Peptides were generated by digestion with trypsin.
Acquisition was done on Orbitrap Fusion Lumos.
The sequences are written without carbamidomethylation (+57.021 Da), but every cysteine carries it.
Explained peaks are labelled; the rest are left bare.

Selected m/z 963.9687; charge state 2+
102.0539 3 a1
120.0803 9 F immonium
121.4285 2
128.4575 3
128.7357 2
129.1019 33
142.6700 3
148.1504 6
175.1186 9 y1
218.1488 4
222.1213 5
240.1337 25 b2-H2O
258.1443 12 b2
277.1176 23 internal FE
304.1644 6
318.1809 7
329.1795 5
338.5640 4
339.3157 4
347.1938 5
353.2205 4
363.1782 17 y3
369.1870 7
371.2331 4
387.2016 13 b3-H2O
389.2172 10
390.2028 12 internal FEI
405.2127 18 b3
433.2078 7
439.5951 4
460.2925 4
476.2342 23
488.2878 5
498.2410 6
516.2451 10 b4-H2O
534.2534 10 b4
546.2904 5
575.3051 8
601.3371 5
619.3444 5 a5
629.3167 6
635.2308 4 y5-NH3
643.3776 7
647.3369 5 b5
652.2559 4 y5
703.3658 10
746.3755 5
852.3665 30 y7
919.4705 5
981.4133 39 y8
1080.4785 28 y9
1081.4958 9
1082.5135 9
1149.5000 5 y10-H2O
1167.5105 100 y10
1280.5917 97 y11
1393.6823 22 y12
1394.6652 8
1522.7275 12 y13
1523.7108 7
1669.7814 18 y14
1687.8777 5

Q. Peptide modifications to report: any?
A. No, there is none to report.

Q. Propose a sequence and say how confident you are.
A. EKFEILSVESLCEGMR
P(correct): 0.99